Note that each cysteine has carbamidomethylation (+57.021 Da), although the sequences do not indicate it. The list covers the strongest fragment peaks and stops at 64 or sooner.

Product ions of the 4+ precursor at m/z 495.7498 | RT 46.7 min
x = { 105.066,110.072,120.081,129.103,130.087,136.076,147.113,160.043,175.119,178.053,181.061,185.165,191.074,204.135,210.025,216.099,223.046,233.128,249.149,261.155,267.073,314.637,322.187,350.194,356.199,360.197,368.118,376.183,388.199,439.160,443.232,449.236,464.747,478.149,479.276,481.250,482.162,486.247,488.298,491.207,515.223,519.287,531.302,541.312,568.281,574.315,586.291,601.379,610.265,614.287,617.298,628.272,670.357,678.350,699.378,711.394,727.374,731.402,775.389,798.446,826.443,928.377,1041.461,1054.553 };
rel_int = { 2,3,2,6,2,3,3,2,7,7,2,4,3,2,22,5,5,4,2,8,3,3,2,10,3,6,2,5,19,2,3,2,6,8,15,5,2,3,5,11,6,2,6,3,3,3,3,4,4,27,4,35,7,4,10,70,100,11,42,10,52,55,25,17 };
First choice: IGEGRDVIVIDNAHDDGGK
Confidence: 98%
Formula: C82H134N26O31; Calculated mass: 1978.9708 Da; Bonds covered: 9 of 18; Organism: Chlamydomonas reinhardtii; Residues whose order the peaks leave open: I1-V7, I8-V9, D11-A13
Assignments:
110.072 → Imm-H
129.103 → y1-H2O+
130.087 → y1-NH3+
147.113 → y1+
204.135 → y2+
261.155 → y3+
314.637 → y6++
368.118 → internal HDD
376.183 → y4+
439.160 → internal AHDD
491.207 → y5+
610.265 → y6-H2O+
628.272 → y6+
699.378 → a7+
727.374 → b7+
928.377 → y9+
1041.461 → y10+

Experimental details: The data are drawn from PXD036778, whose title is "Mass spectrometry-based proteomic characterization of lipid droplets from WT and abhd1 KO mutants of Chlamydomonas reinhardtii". Material from Chlamydomonas reinhardtii was analysed. Sample conditions: material: isolated lipid droplets; treatment: nitrogen starvation; genotype: abhd1-2 knockout. The protease here was trypsin. MS/MS acquired on Q Exactive HF.